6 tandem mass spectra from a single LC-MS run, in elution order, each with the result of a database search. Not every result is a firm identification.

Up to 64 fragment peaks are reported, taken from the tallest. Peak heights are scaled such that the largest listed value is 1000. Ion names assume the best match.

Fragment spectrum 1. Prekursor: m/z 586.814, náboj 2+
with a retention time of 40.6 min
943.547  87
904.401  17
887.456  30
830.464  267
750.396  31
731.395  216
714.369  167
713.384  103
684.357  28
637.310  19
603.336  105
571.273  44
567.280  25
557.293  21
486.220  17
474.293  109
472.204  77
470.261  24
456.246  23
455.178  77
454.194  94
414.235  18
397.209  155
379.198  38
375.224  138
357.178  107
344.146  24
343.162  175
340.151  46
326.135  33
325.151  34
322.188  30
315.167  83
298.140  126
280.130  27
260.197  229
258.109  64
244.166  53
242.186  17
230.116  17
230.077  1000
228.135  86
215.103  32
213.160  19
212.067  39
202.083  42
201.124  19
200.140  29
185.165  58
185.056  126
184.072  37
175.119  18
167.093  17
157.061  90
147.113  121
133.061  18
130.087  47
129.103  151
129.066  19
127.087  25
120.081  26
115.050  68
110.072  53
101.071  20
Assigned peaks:
* 230.077 = b2+
* 830.464 = y7+
* 260.197 = y2+
* 731.395 = y6+
* 343.162 = b3+
* 714.369 = y6-NH3+
* 129.103 = y1-H2O+
* 375.224 = y3+
* 147.113 = y1+
* 474.293 = y4+
* 357.178 = int. VQE
* 603.336 = y5+
* 713.384 = y6-H2O+
* 943.547 = y8+
* 228.135 = int. VQ
* 315.167 = a3+
* 472.204 = int. QEVD
* 258.109 = int. QE
* 185.165 = int. LV-CO
* 130.087 = y1-NH3+
* 202.083 = a2+
* 212.067 = b2-H2O+
* 325.151 = b3-H2O+
* 326.135 = b3-NH3+
* 215.103 = int. VD
* 200.140 = int. VQ-CO
* 344.146 = int. EVD
* 470.261 = int. LVQE
* 456.246 = int. N(+0.98)LVQ
* 101.071 = Imm-Q
* 213.160 = int. LV
* 242.186 = y2-H2O+
* 230.116 = int. QE-CO
ID: NN(+0.98)LVQEVDLK, probability 0.60; or N(+0.98)NLVQEVDLK, probability 0.40
Too few site-determining ions to place the modification firmly.

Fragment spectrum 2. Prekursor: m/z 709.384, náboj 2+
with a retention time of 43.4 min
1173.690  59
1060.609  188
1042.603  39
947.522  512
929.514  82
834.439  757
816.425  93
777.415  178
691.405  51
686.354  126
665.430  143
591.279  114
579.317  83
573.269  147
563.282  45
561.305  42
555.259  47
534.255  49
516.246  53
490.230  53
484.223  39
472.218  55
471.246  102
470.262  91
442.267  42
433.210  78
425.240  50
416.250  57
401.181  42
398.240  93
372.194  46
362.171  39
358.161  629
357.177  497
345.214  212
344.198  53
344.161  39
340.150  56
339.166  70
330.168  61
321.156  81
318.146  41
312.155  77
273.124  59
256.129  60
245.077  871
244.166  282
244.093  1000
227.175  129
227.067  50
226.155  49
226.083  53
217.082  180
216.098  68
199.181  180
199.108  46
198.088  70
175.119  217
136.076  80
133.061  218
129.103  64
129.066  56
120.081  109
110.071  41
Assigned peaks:
* 245.077 = b2+
* 834.439 = y8+
* 358.161 = b3+
* 947.522 = y9+
* 244.166 = y2+
* 345.214 = y3+
* 1060.609 = y10+
* 217.082 = a2+
* 199.181 = int. LL-CO
* 777.415 = y7+
* 227.175 = int. LL
* 471.246 = b4+
* 816.425 = y8-H2O+
* 398.240 = y4-H2O+
* 579.317 = y5+
* 929.514 = y9-H2O+
* 136.076 = Imm-Y
* 433.210 = int. PTYA
* 129.103 = y1-H2O+
* 330.168 = a3+
* 256.129 = int. GPT
* 1173.690 = y11+
* 416.250 = y4+
* 340.150 = b3-H2O+
* 227.067 = b2-H2O+
* 226.155 = y2-H2O+
* 534.255 = int. PTYAT
* 199.108 = int. PT
* 561.305 = y5-H2O+
* 362.171 = int. PTY
* 1042.603 = y10-H2O+
* 344.161 = int. PTY-H2O
ID: DQ(+0.98)LLLGPTYATPK, probability 0.60; or DQLLLGPTYATPK selected as M+1, probability 0.35
Either deamidation, or the instrument picked a heavier isotope.

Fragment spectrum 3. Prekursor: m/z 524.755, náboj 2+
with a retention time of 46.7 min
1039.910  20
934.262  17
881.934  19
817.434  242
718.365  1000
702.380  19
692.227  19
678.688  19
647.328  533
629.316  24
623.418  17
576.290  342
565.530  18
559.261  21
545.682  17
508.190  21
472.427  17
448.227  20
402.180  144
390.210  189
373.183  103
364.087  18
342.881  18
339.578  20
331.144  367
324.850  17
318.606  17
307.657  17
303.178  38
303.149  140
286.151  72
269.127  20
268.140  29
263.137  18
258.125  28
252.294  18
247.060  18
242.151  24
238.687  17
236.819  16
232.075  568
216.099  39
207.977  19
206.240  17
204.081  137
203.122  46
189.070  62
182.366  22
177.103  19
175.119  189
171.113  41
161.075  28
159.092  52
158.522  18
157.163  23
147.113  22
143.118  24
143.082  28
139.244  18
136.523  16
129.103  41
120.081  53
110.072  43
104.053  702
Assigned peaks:
* 718.365 = y6+
* 104.053 = Imm-M
* 232.075 = b2+
* 647.328 = y5+
* 331.144 = b3+
* 576.290 = y4+
* 817.434 = y7+
* 175.119 = y1+
* 390.210 = y3+
* 402.180 = b4+
* 303.149 = a3+
* 204.081 = a2+
* 373.183 = y3-NH3+
* 286.151 = y2-NH3+
* 159.092 = Imm-W
* 171.113 = int. VA
* 216.099 = int. SQ
* 303.178 = y2+
* 143.082 = int. AA
* 258.125 = int. AW
* 242.151 = int. VAA
* 143.118 = int. VA-CO
* 629.316 = y5-H2O+
* 559.261 = y4-NH3+
ID: (+43.01)-GMVAAWSQR, probability 0.99
Backbone bonds with an ion: 7 of 8

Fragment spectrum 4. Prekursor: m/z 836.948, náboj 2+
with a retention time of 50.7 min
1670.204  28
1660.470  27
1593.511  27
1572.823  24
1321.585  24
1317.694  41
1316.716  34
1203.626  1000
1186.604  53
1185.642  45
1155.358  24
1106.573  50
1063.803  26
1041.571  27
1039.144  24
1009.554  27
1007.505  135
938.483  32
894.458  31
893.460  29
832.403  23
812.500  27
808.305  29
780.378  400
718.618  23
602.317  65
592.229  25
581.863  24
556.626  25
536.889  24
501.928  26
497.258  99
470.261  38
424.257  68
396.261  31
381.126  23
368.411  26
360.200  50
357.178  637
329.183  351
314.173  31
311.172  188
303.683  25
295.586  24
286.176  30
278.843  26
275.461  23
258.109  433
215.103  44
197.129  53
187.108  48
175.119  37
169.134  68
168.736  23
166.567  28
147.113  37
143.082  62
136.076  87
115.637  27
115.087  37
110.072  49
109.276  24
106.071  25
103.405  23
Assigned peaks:
* 1203.626 = y11+
* 357.178 = b3+
* 258.109 = b2+
* 780.378 = y7+
* 329.183 = a3+
* 311.172 = int. PVN
* 1007.505 = y9+
* 497.258 = y4+
* 169.134 = int. PV-CO
* 424.257 = int. IPVN
* 602.317 = y11++
* 143.082 = b1+
* 197.129 = int. PV
* 1186.604 = y11-NH3+
* 360.200 = y3+
* 1106.573 = y10+
* 110.072 = Imm-H
* 187.108 = int. DV-CO
* 215.103 = int. DV
* 470.261 = b4+
* 175.119 = y1+
* 115.087 = a1+
* 1316.716 = y12+
* 894.458 = y8+ isotope
* 893.460 = y8+
ID: (+43.01)-VDVIPVNLPGEHGQR, probability 0.99
Backbone bonds with an ion: 11 of 14

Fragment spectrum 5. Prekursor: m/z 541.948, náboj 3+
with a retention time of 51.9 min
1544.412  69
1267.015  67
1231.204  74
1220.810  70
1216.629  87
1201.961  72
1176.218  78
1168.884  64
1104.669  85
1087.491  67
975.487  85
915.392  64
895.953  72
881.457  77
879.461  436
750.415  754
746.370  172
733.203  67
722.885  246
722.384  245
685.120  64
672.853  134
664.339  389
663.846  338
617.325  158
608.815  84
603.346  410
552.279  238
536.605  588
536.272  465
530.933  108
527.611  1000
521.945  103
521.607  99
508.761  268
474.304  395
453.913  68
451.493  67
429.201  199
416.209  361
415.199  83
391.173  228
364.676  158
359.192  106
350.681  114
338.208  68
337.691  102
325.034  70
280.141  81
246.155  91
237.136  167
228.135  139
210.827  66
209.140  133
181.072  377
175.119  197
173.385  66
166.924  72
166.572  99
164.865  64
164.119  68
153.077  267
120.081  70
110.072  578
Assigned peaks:
* 750.415 = y6+
* 536.605 = precursor-NH3+++ isotope
* 110.072 = Imm-H
* 536.272 = precursor-NH3+++
* 879.461 = y7+
* 603.346 = y5+
* 474.304 = y4+
* 664.339 = y11-NH3++
* 181.072 = b1+
* 663.846 = y11-H2O++
* 508.761 = y8++
* 153.077 = a1+
* 722.885 = y12++ isotope
* 722.384 = y12++
* 552.279 = y9++
* 391.173 = b3-NH3+
* 429.201 = b7-NH3++
* 175.119 = y1+
* 364.676 = b6-NH3++
* 228.135 = int. VQ
* 672.853 = y11++
* 1216.629 = y10+
* 608.815 = y10++
* 280.141 = b2+
* 120.081 = Imm-F
ID: (+43.01)-HVQLSHEFESLVR, probability 0.99
Backbone bonds with an ion: 10 of 12

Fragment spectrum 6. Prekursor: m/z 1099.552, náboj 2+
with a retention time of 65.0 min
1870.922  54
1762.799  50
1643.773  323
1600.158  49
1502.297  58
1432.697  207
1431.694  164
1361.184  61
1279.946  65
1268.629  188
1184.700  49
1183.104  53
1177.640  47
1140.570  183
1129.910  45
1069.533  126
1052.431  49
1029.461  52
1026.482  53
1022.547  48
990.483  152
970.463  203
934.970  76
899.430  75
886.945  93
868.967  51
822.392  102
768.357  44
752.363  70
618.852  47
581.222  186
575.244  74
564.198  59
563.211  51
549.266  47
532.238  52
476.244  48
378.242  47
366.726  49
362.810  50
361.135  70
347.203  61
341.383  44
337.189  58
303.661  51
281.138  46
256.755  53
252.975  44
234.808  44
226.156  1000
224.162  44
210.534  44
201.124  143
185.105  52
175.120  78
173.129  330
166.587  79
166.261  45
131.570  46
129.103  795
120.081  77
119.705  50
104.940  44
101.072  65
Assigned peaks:
* 173.129 = a2+
* 1643.773 = y15+
* 1432.697 = y13+ isotope
* 970.463 = y8+
* 1268.629 = y12+
* 1140.570 = y10+
* 1431.694 = y13+
* 990.483 = y18-NH3++
* 201.124 = b2+
* 1069.533 = y9+
* 822.392 = y15++
* 175.120 = y1+
* 120.081 = Imm-F
* 934.970 = y17++
* 899.430 = y7+
* 575.244 = int. PDYGAA
* 752.363 = y6+
* 101.072 = Imm-Q
* 347.203 = y3+
* 476.244 = y4+
ID: TVQPKPDYGAAVAFFEETAR selected as M+1, probability 0.70; or TVQ(+0.98)PKPDYGAAVAFFEETAR, probability 0.20
Either deamidation, or the instrument picked a heavier isotope.

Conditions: The analysed material came from Homo sapiens. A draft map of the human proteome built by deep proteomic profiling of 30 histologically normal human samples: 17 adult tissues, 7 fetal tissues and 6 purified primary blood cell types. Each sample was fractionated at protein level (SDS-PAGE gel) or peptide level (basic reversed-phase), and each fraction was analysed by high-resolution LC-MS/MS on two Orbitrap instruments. The sample: clinical group: histologically normal; time: adult; material: kidney; extract: basic reversed-phase peptide fractionation; method: basic reversed-phase fractionation, LTQ Orbitrap Velos; fraction: 22. Proteins were subjected to digestion with trypsin. For these spectra the fragmentation method was HCD.